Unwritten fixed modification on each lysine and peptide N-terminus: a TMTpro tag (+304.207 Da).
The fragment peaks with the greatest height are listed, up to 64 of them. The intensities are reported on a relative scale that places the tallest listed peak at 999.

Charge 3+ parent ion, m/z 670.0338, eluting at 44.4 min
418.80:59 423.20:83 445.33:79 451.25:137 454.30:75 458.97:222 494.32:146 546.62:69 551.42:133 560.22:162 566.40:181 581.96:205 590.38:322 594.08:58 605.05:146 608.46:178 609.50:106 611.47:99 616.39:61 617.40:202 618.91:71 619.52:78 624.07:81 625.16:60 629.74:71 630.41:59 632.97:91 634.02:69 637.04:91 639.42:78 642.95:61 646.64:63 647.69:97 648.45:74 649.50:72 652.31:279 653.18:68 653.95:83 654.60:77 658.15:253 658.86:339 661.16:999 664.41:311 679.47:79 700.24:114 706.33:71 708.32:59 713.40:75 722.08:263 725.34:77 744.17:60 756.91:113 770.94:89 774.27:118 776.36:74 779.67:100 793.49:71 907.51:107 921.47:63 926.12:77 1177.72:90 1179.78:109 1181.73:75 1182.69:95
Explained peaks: 451.25 (y1), 566.40 (y2), 679.47 (y3), 793.49 (y4), 907.51 (y5), 454.30 (y5^2+), 774.27 (b4), 423.20 (b5^2+), 458.97 (b6^2+), 494.32 (b7^2+), 551.42 (b8^2+), 608.46 (b9^2+), 722.08 (b11^2+), 779.67 (b12^2+), 664.41 (p-H2O^3+)
Matches:
* FQGHAAANNNLDK (almost certain, 99%)
Modified residues: only the fixed ones; Bonds covered: 9 of 12; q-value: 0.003; Measured neutral mass: 2007.080 Da; Order taken from the database: F1-H4

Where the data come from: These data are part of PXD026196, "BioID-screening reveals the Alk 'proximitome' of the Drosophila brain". The sample is from Drosophila melanogaster. Recorded for this sample: material: larval brain; extract: streptavidin pull-down of biotinylated proteins. Cleaved with trypsin. Note that the data were acquired on Orbitrap Fusion Lumos with CID fragmentation. Fragments were measured at unit resolution, so match them within 0.5 m/z.